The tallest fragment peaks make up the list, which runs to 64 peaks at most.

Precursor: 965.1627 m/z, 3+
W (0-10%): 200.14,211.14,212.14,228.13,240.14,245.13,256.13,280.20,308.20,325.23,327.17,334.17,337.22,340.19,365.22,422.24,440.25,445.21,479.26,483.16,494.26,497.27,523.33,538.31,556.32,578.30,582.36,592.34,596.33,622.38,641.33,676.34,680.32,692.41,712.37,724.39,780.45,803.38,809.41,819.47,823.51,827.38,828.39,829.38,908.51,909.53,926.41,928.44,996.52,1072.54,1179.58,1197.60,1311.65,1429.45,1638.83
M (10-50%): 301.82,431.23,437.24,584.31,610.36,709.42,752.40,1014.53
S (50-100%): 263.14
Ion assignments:
263.14 y2
334.17 y3
431.23 y4
578.30 y5
1014.53 y9
256.13 b3
327.17 b4
440.25 b5
497.27 b6
610.36 b7
709.42 b8
780.45 b9
908.51 b10
245.13 y2-H2O
996.52 y9-H2O
422.24 b5-H2O
479.26 b6-H2O
592.34 b7-H2O
1179.58 b13-NH3
228.13 a3
582.36 a7
211.14 internal PI
240.14 internal PAA
308.20 internal PPI
340.19 internal PIE
365.22 internal GPPI
437.24 internal PPIE
445.21 internal EFPA
584.31 internal PPIEF
Top hit: SPAALGIVAQSSNGGVNIDAGPPIEFPAPF
Estimated probability: 90%
Formula: C131H201N33O41
Monoisotopic mass: 2892.4658 Da
Precursor mass error: +0.2 ppm
Bonds covered: 13 of 29
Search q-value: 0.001
From protein: ATP citrate synthase (acl2, A0A8S8ZNP2)
Organism: Sordaria macrospora
Precursor neutral mass: 2892.466 Da
Order taken from the database: S1-A3, S11-G21, P22-E25, P29-F30

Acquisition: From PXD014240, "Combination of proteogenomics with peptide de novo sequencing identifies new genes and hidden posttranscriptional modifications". The sample was sourced from Sordaria macrospora. Sample details: strain: R19027 (wild type); genotype: wild type; genome: PRJNA391581; material: mycelium; time: 7 days; medium: BMM liquid medium; method: trypsin digestion, pH 8. Proteins were digested with trypsin.